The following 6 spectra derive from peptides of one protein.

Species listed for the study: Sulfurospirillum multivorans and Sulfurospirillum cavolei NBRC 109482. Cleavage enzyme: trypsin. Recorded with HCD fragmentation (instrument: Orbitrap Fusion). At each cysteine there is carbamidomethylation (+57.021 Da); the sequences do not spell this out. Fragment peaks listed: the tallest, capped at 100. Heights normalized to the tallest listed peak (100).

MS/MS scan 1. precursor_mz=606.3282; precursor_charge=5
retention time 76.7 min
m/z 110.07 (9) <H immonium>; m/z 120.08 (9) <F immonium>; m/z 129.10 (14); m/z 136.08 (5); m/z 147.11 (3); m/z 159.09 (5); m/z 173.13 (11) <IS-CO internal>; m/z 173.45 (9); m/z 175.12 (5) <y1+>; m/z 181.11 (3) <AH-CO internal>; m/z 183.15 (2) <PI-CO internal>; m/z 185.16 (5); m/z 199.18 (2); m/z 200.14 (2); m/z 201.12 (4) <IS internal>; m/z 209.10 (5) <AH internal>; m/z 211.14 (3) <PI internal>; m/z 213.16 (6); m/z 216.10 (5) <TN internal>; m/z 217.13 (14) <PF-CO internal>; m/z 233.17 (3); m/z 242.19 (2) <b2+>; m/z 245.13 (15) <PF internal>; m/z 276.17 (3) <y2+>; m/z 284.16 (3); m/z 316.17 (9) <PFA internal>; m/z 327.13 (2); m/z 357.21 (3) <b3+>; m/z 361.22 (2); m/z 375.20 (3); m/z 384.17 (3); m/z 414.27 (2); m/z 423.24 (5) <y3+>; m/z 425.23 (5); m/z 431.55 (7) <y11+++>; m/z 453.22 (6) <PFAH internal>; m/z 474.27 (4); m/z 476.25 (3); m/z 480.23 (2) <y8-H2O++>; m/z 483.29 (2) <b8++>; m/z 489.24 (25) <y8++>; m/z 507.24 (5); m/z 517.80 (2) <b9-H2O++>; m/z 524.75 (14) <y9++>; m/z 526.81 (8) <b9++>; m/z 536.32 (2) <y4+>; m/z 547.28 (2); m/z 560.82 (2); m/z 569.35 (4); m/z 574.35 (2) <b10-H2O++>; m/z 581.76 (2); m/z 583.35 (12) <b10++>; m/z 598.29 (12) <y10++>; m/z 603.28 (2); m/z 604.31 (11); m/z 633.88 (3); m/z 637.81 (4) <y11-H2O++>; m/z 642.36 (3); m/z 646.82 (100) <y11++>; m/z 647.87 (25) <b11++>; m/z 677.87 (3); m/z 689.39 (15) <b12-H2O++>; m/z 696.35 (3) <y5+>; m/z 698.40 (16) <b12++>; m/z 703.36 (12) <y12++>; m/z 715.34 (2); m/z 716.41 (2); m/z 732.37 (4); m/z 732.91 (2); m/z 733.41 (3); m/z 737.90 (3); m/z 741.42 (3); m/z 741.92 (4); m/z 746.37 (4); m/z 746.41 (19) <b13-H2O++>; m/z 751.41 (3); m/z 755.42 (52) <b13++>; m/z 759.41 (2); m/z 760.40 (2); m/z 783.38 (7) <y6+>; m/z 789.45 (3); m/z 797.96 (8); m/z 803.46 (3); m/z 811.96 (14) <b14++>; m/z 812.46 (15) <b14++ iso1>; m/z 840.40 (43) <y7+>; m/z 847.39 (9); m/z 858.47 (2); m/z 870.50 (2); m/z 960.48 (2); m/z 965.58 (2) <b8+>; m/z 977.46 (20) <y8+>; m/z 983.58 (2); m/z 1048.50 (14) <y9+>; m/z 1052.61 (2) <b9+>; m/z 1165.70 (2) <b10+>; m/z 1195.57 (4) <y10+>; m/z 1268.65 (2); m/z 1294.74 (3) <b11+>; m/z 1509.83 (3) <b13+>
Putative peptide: KLDEIRPISIETNILPFAHGSCLFTR
Reliability: 0.99
Another precursor seems to contribute: IFNVIGDVIDQGADVSR [z=3] - y3+ 361.22, b3+ 375.20, b4+ 474.27, y4+ 476.25, y5+ 547.28, y6+ 604.31, y7+ 732.37, b7+ 759.41, y8+ 847.39, b8+ 858.47, y9+ 960.48

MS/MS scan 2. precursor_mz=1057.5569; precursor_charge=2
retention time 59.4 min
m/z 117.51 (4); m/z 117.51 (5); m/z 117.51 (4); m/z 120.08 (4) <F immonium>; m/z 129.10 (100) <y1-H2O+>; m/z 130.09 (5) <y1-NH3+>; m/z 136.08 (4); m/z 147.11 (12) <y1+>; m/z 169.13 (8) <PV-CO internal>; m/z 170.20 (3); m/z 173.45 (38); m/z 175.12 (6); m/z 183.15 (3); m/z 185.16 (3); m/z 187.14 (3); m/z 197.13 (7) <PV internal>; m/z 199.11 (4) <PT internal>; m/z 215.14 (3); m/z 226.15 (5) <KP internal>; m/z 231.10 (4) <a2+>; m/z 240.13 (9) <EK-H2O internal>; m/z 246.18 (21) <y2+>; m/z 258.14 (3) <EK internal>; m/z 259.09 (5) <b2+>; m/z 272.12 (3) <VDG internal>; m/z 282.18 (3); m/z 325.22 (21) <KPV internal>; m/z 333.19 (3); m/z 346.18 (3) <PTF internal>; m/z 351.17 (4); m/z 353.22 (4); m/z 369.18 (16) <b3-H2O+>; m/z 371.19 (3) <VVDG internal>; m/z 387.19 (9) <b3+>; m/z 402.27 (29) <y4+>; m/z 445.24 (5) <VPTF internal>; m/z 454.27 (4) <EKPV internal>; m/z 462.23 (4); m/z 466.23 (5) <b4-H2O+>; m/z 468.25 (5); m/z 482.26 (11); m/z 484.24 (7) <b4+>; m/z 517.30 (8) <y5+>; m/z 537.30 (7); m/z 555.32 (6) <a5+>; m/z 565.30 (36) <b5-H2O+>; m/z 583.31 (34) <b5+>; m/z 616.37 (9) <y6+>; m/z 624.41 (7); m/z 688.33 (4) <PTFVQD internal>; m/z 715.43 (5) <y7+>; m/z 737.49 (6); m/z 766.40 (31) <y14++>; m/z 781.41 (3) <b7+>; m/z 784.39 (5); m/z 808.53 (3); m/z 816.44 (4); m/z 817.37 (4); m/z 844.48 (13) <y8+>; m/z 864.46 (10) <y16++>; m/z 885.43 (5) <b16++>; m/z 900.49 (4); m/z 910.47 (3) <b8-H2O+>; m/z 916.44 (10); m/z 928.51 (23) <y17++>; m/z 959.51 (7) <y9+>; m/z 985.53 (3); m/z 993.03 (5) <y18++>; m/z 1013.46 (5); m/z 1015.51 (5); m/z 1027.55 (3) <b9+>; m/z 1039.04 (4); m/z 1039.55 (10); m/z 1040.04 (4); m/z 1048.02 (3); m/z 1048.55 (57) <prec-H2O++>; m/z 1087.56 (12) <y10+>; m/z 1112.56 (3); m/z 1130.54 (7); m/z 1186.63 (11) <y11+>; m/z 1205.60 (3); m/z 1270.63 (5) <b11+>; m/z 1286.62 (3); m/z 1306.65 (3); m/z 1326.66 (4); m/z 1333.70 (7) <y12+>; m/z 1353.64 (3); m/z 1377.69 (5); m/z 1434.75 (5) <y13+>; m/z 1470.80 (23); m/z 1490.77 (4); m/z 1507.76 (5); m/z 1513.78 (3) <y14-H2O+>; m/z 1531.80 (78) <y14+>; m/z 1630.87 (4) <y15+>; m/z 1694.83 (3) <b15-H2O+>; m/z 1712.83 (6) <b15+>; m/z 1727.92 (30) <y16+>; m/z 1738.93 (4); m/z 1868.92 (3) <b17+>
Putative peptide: EEKPVPTFVQDEVVDGVVK
Reliability: 0.99

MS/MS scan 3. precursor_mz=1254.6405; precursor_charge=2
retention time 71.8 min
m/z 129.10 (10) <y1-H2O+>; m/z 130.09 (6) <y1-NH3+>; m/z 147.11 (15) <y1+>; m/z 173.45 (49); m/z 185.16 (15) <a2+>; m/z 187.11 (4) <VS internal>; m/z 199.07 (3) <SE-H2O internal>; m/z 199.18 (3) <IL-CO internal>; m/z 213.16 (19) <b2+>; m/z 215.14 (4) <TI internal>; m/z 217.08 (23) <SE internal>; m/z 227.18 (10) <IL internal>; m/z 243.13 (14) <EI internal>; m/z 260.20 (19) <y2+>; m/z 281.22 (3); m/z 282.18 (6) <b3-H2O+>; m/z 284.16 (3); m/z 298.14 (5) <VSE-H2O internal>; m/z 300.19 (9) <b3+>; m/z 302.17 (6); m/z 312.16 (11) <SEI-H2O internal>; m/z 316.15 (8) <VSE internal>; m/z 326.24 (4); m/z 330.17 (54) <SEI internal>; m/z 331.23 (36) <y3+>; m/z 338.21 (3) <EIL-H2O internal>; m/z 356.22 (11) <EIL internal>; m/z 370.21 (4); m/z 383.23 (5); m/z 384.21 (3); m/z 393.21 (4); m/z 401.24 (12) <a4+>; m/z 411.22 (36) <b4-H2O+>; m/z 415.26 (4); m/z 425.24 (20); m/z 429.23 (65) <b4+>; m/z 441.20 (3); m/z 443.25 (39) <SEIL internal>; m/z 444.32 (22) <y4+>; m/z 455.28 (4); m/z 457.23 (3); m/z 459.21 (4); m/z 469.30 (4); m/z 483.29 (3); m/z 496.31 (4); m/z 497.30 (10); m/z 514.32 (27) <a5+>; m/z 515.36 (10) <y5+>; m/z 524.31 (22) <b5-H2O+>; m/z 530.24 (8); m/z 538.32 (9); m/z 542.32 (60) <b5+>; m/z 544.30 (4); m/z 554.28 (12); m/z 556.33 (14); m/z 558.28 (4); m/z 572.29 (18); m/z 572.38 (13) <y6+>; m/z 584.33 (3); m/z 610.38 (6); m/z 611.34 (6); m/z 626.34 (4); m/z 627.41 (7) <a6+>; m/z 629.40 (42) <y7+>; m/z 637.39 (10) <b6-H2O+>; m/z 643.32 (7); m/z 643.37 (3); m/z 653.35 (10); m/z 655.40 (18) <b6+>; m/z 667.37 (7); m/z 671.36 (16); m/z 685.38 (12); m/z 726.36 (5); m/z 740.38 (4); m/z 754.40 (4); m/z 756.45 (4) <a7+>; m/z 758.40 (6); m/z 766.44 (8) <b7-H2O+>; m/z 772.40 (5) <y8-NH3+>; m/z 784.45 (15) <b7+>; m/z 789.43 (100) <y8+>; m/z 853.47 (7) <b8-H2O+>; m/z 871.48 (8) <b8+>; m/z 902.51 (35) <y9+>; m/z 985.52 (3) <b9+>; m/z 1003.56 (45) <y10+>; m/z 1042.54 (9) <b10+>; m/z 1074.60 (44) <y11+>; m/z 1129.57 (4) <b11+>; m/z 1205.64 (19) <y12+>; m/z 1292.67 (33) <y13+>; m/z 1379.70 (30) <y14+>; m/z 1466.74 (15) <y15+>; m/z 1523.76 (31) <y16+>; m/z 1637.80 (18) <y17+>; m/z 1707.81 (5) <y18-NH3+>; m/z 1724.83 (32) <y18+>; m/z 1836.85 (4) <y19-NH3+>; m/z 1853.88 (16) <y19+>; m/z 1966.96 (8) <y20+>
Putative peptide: LVSEILESNGSSSMATICGGALALK
Reliability: 0.99

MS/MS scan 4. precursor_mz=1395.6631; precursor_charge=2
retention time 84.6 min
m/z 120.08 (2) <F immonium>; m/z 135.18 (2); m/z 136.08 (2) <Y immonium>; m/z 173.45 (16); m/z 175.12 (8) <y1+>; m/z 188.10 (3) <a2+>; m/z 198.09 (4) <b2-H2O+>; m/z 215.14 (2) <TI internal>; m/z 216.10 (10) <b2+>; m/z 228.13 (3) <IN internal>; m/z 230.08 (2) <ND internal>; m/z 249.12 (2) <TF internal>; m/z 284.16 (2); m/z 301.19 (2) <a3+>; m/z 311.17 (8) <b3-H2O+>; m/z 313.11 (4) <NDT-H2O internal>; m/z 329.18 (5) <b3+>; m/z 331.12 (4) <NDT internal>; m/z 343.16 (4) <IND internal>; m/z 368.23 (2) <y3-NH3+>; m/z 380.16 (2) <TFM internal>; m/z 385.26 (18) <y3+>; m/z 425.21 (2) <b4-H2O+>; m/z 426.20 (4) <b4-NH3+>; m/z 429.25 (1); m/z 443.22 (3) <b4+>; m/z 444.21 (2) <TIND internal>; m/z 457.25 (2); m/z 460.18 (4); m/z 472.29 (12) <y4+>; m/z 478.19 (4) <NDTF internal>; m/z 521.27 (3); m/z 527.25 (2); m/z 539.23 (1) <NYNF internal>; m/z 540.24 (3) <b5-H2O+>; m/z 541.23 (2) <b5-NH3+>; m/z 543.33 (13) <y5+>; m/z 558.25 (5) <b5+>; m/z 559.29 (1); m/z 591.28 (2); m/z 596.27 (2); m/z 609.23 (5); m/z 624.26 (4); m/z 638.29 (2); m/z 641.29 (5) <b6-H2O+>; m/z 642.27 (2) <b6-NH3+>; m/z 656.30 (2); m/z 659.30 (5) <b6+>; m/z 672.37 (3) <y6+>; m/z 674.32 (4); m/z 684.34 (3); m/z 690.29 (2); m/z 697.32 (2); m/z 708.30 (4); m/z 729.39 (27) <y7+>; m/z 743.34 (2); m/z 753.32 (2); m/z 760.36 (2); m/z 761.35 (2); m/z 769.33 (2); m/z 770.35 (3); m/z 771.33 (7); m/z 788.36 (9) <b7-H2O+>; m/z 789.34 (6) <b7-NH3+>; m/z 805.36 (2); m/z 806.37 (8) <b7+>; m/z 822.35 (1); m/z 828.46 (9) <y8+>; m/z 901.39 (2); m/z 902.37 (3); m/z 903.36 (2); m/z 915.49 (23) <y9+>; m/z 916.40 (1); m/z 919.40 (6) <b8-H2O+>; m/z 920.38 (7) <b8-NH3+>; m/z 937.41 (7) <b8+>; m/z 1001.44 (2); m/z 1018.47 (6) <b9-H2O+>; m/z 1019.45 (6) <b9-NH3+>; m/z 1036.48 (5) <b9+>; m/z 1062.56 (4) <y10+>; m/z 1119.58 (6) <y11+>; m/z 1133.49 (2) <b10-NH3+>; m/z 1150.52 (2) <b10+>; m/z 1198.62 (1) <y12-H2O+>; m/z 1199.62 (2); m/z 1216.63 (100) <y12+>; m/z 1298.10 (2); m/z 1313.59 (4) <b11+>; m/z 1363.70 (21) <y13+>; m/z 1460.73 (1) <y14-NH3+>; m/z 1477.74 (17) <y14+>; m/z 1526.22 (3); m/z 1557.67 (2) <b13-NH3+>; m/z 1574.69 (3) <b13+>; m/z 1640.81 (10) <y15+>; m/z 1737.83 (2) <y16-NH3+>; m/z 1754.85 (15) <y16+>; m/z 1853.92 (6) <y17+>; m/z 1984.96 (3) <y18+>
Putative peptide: NTINDTFMVNYNFPGFSVGEASPLR
Reliability: 0.99

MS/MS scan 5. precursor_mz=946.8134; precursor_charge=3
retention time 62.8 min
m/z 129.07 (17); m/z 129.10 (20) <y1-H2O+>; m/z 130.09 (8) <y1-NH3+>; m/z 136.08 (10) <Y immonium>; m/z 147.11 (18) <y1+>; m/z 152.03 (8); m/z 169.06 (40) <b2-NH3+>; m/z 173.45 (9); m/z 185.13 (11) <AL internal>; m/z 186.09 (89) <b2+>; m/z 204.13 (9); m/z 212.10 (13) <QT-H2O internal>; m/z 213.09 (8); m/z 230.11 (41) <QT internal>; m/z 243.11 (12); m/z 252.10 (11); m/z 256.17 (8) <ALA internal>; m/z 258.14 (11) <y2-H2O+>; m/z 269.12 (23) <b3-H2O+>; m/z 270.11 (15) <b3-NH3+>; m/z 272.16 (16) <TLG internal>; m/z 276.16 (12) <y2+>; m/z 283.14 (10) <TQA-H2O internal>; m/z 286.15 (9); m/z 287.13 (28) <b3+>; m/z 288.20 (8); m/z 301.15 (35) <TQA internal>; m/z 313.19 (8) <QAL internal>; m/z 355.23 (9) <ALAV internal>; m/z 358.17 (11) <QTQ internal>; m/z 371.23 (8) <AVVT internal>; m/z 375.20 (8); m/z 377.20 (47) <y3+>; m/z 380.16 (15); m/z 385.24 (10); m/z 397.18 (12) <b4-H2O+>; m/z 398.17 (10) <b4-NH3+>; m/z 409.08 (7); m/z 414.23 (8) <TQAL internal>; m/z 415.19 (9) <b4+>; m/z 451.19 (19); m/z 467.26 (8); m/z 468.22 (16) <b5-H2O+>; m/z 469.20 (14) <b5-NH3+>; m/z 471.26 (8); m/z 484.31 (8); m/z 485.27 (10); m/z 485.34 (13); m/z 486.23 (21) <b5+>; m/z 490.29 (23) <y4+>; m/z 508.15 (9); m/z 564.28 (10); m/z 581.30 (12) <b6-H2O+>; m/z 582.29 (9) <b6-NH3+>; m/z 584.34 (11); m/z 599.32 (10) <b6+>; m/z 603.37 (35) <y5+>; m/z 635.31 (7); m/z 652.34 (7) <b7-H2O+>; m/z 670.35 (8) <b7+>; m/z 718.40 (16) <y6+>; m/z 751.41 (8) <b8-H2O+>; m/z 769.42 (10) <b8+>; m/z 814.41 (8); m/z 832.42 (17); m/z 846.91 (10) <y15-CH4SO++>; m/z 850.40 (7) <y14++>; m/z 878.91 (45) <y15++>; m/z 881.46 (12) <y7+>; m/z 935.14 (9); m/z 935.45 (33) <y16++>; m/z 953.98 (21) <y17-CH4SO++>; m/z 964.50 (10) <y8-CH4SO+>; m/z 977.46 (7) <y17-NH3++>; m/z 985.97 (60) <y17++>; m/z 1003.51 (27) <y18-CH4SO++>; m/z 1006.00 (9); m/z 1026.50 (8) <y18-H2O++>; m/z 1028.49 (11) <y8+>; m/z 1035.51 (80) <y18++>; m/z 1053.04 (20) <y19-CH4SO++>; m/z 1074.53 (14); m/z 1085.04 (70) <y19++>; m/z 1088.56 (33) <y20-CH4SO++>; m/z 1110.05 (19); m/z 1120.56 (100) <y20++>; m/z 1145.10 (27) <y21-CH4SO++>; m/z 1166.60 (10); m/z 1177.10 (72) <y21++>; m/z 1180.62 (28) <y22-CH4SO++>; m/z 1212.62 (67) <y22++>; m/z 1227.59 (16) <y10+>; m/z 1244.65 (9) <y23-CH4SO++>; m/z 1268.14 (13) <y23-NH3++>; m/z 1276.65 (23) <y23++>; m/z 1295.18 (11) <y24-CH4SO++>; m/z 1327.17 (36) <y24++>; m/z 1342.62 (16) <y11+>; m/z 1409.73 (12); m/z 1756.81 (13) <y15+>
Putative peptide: GQTQALAVVTLGNDKDAQM[Oxidation]YDLLTEK
Reliability: 0.99

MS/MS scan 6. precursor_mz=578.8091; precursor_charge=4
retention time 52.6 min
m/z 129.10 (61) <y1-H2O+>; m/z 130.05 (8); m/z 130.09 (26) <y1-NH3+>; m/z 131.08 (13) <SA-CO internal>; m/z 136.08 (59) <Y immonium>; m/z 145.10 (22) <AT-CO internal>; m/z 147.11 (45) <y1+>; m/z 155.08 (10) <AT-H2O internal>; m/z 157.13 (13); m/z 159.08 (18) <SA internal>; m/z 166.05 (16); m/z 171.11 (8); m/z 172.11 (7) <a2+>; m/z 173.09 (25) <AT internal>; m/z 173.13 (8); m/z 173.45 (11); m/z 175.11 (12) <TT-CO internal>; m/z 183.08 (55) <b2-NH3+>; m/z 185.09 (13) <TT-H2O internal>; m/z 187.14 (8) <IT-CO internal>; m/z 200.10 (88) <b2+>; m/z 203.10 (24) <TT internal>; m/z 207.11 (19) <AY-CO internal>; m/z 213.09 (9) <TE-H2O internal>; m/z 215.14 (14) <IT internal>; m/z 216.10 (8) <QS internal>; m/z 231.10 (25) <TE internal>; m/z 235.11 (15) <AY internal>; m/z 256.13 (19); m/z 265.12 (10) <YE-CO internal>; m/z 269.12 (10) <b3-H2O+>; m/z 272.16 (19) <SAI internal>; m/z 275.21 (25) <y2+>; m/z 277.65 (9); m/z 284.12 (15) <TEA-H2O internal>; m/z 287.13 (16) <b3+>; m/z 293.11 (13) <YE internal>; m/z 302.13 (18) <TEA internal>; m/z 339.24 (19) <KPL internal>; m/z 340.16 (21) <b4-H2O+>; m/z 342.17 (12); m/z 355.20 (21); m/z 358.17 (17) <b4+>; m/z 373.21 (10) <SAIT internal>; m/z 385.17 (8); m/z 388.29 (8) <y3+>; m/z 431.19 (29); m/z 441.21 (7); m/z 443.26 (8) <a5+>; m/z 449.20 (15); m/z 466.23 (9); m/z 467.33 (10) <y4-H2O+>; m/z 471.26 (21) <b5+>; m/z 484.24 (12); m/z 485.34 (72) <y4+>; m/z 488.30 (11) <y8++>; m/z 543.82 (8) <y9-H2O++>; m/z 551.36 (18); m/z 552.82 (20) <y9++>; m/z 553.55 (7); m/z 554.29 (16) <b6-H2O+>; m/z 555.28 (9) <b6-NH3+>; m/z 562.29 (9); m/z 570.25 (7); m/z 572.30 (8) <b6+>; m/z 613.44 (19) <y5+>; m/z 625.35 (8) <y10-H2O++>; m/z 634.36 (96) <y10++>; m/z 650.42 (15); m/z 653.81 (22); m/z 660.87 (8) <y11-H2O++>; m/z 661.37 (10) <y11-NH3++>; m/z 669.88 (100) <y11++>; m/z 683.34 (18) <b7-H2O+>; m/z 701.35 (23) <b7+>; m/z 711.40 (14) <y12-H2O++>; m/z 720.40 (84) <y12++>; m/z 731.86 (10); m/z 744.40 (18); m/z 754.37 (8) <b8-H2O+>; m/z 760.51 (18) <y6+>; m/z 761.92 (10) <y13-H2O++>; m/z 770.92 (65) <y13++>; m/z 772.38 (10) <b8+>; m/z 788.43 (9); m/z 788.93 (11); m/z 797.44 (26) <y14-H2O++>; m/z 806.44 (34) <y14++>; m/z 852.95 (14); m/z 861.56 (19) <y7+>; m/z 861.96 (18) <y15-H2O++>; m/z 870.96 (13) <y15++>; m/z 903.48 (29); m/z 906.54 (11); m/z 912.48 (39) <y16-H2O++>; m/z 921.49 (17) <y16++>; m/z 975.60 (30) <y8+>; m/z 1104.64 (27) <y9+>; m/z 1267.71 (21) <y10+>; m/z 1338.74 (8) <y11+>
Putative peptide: AQSAITEATTAYENTFKPLKK
Reliability: 0.99

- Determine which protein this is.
  Polyribonucleotide nucleotidyltransferase (pnp, A0AA86DXI2, Sulfurospirillum multivorans).

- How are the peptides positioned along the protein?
  AQSAITEATTAYENTFKPLKK (235-255), KLDEIRPISIETNILPFAHGSCLFTR (349-374), GQTQALAVVTLGNDKDAQMYDLLTEK (375-400), NTINDTFMVNYNFPGFSVGEASPLR (401-425), LVSEILESNGSSSMATICGGALALK (456-480), EEKPVPTFVQDEVVDGVVK (669-687).

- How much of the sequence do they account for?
  They cover 142 of 747 residues (19%).